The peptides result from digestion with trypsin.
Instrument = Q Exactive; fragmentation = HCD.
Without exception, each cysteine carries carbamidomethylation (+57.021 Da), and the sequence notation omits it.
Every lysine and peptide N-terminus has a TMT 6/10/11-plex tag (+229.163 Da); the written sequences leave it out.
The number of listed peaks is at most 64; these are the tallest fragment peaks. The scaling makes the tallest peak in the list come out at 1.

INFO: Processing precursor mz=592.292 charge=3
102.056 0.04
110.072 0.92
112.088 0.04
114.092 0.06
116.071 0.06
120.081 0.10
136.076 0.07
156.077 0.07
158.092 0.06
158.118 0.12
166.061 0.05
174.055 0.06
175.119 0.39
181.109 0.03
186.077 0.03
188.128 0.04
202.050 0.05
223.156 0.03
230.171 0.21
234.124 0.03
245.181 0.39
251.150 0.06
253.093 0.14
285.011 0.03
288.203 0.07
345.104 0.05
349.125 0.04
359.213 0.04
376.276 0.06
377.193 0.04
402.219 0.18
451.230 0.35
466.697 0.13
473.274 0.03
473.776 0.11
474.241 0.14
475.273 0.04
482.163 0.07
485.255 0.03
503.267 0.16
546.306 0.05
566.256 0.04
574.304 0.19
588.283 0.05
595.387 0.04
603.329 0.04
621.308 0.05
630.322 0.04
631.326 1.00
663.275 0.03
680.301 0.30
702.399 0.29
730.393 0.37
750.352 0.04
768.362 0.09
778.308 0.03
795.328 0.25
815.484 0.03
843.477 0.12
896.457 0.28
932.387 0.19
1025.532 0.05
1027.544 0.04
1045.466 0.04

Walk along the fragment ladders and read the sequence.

The precursor sits at m/z 592.292 with charge 3+, so the neutral mass is 1773.854 Da.

y ladder as read from the C-terminus, with water plus a proton (19.018) as the base:
y1 175.119: +156.101 = R
y3 451.230: +276.111 = possibly E + F (order not shown)
y4 566.256: +115.026 = D
y5 680.301: +114.045 = N
y6 795.328: +115.027 = D
y7 932.387: +137.059 = H
y8 1045.466: +113.079 = L/I
From the last y ion to the intact peptide (MH+): 729.40 = residues not identified by this step

Take a proton (1.007) as the start and read the b series from the N-terminus:
b2 402.219: +401.212 = possibly D + G, after taking off the terminal +229.16 (order not shown)
b3 503.267: +101.048 = T
b4 574.304: +71.037 = A
b5 631.326: +57.022 = G
b6 730.393: +99.067 = V
b7 843.477: +113.084 = L/I

Result: <gap 401.212>TAGVLHDND<gap 276.111>R, incomplete where a mass is shown. Any L could be I.

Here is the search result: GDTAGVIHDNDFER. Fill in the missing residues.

The gap of 401.212 is (+229.16)-GD, calculated 401.211.
The gap of 276.111 is FE, calculated 276.111.
Whole peptide: calculated 1773.848 Da, measured 1773.854.

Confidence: 0.99
Fragment annotation: 631.326 -> b_5 | 110.072 -> imm(H) | 175.119 -> y_1 | 730.393 -> b_6 | 451.230 -> y_3 | 680.301 -> y_5 | 702.399 -> a_6 | 795.328 -> y_6 | 230.171 -> intact tag | 932.387 -> y_7 | 574.304 -> b_4 | 402.219 -> b_2 | 503.267 -> b_3 | 253.093 -> int HD | 466.697 -> y_7 2+ | 843.477 -> b_7 | 120.081 -> imm(F) | 482.163 -> int HDND | 158.092 -> y_1-NH3 | 251.150 -> int IH | 546.306 -> a_4 | 345.104 -> int DND | 603.329 -> a_5 | 566.256 -> y_4 | 1045.466 -> y_8 | 112.088 -> imm(R-NH3) | 475.273 -> a_3 | 102.056 -> imm(E) | 663.275 -> y_5-NH3 | 485.255 -> b_3-H2O | 223.156 -> int IH-CO | 778.308 -> y_6-NH3 | 815.484 -> a_7